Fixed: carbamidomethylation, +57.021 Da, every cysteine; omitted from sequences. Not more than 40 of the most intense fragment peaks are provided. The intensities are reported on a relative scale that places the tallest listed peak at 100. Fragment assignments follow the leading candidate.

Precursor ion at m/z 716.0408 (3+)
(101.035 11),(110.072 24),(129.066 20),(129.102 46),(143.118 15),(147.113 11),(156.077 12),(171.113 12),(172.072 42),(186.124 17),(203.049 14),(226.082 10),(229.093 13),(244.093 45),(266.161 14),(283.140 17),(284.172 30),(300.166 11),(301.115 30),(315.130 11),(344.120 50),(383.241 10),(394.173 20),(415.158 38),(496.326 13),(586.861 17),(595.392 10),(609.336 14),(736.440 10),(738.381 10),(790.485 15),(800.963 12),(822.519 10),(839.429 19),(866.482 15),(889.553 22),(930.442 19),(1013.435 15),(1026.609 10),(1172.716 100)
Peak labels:
| m/z | ion |
|---|---|
| 147.113 | y1+ |
| 284.172 | y2+ |
| 383.241 | y3+ |
| 496.326 | y4+ |
| 595.392 | y5+ |
| 822.519 | y7+ |
| 1172.716 | y11+ |
| 586.861 | y11++ |
| 736.440 | y14++ |
| 800.963 | y15++ |
| 866.482 | y16++ |
| 101.035 | b1+ |
| 172.072 | b2+ |
| 229.093 | b3+ |
| 344.120 | b4+ |
| 415.158 | b5+ |
| 129.102 | y1-H2O+ |
| 266.161 | y2-H2O+ |
| 129.066 | AG internal |
| 186.124 | GK internal |
| 226.082 | EN-H2O internal |
| 244.093 | EN internal |
| 300.166 | NGK internal |
| 301.115 | ENG internal |
| 315.130 | AGDA internal |
| 110.072 | immonium H |
Top hit: [Carbamyl]-GAGDAMENGKPGPVQVVLVHK
Estimated probability: 90%
Modified residues: carbamylation on the N-terminus; Molecular formula: C92H152N28O29S; Calculated mass: 2145.1001 Da; Precursor error: +0.2 ppm; Bond coverage: 14 of 20; Protein: Atlastin-3 (Atl3, Q91YH5); Protein positions: 14-34; Taxon: Mus musculus; Precursor neutral mass: 2145.101 Da

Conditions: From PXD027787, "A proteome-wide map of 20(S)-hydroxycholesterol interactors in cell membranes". Species: Mus musculus. Sample conditions: strain: NIH3T3; material: cell lysate; extract: biotinylated 20(S)-hydroxycholesterol probe pulldown. Cleavage enzyme: trypsin. Fragment ions were generated by HCD.